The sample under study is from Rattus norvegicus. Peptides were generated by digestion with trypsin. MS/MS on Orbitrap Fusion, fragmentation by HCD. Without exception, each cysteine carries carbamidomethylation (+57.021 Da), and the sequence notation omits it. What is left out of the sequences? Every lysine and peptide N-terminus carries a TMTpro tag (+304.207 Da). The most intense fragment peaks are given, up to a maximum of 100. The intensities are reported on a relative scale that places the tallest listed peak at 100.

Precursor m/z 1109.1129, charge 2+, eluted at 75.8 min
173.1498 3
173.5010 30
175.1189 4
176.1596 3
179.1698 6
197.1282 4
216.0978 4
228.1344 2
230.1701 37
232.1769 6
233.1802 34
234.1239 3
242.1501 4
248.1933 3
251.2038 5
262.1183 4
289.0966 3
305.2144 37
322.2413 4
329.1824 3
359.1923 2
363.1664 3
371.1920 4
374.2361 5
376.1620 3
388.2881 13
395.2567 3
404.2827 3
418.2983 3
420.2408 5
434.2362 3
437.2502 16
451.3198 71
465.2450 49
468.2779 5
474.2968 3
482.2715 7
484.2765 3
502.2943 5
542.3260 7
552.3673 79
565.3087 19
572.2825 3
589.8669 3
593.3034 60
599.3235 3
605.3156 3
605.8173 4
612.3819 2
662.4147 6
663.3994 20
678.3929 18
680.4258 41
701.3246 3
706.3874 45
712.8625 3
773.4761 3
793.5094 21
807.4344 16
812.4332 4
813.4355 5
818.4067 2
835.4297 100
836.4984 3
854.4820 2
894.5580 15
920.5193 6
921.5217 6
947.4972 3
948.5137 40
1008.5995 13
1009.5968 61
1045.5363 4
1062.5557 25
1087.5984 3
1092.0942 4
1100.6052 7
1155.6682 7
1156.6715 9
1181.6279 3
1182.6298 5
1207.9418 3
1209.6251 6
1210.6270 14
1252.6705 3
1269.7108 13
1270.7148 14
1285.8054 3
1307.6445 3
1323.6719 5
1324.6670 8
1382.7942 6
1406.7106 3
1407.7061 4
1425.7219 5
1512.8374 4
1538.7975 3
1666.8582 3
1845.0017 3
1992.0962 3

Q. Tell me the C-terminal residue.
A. K, lysine.

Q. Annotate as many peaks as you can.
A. [(216.0978, "int NT"), (228.1344, "int IN"), (234.1239, "int NF-CO"), (242.1501, "int QL"), (262.1183, "int NF"), (305.2144, "intact tag"), (329.1824, "int NTL"), (363.1664, "int FNT"), (371.1920, "int QLE"), (376.1620, "int NFN"), (437.2502, "a1+"), (451.3198, "y1+"), (465.2450, "b1+"), (484.2765, "int QLEI"), (552.3673, "y2+"), (565.3087, "a2+"), (593.3034, "b2+"), (662.4147, "y3-H2O+"), (663.3994, "y3-NH3+"), (678.3929, "a3+"), (680.4258, "y3+"), (706.3874, "b3+"), (793.5094, "y4+"), (807.4344, "a4+"), (818.4067, "b4-NH3+"), (835.4297, "b4+"), (894.5580, "y5+"), (920.5193, "a5+"), (921.5217, "a5+ isotope"), (948.5137, "b5+"), (1008.5995, "y6+"), (1045.5363, "b6-NH3+"), (1062.5557, "b6+"), (1100.6052, "precursor-NH3++"), (1155.6682, "y7+"), (1156.6715, "y7+ isotope"), (1181.6279, "a7+"), (1182.6298, "a7+ isotope"), (1209.6251, "b7+"), (1269.7108, "y8+"), (1270.7148, "y8+ isotope"), (1323.6719, "b8+"), (1382.7942, "y9+"), (1406.7106, "b9-H2O+"), (1407.7061, "b9-H2O+ isotope")]

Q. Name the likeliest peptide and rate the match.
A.
* CQLEINFNTLQTK, 99%